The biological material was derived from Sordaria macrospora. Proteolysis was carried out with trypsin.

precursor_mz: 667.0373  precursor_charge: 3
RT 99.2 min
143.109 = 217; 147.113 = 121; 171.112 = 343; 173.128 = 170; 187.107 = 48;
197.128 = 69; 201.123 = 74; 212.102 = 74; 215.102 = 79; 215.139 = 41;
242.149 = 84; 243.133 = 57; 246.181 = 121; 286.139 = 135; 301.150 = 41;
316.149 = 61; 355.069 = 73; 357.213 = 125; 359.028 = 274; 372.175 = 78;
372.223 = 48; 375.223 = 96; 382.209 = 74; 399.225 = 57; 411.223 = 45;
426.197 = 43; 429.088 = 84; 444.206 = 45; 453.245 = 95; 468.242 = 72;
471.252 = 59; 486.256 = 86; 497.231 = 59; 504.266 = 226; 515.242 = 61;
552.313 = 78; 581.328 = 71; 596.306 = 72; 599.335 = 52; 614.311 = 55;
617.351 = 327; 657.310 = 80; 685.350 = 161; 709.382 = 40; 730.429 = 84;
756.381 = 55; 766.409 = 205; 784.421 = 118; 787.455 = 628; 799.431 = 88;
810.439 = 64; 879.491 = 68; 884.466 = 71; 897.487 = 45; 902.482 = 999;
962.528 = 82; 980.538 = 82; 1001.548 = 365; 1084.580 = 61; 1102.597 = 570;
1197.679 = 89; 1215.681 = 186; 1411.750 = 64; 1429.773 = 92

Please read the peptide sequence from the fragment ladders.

For the precursor at m/z 667.0373 in charge state 3+, the neutral mass is 1998.090 Da.

y series, read from the C-terminus, starting from water plus a proton (19.018):
y1 147.113: +128.095 = K
y2 246.181: +99.068 = V
y3 375.223: +129.042 = E
y4 504.266: +129.043 = E
y5 617.351: +113.085 = L/I
y6 730.429: +113.078 = L/I
y7 787.455: +57.026 = G
y8 902.482: +115.027 = D
y9 1001.548: +99.066 = V
y10 1102.597: +101.049 = T
y11 1215.681: +113.084 = L/I
y13 1429.773: +214.092 = a gap that could be D + V
Intact peptide (MH+) less the final y ion: 569.32 = an unread stretch

b series, N-terminal end first, starting from the mass of a proton (1.007):
b2 171.112: +170.105 = a gap that could be A + V, or G + L/I
b3 242.149: +71.037 = A
b(n) 471.252: +229.103 = a gap that could be Q + T
b(n) 685.350: +214.098 = a gap that could be D + V
b(n) 784.421: +99.071 = V

Joining the ladders at b 471.252 and y 1429.773: 99.08 = V
Joining the ladders at b 685.350 and y 1429.773: 115.02 = D

That gives [gap 170.105]A[gap 229.103]VDVLTVDGLLEEVK; these steps do not settle the rest. L stands for leucine or isoleucine, which have the same mass.

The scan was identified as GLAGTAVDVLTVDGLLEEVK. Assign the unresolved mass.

Gap 170.105 -> GL (170.106)
Gap 229.103 -> GTA (229.106)
Whole peptide: calculated 1998.088 Da, measured 1998.090.

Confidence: 99%
Annotation: y1 (147.11); b2 (171.11); internal TV-CO (173.13); internal VD-CO (187.11); internal LT-H2O (197.13); internal TV (201.12); internal VD (215.10); internal LT (215.14); b3 (242.15); internal LE (243.13); y2 (246.18); internal AVD (286.14); internal AGTA (301.15); internal TVD (316.15); y3-H2O (357.21); internal LEE (372.18); y3 (375.22); b5-H2O (382.21); internal DGLL (399.23); b6-H2O (453.25); b6 (471.25); y4-H2O (486.26); y4 (504.27); b7-H2O (552.31); y5-H2O (599.34); y5 (617.35); b8 (685.35); y6 (730.43); b9-H2O (766.41); b9 (784.42); y7 (787.46); y8-H2O (884.47); y8 (902.48); y19-H2O++ (962.53); b11-H2O (980.54); y9 (1001.55); y10-H2O (1084.58); y10 (1102.60); y11-H2O (1197.68); y11 (1215.68); y13 (1429.77)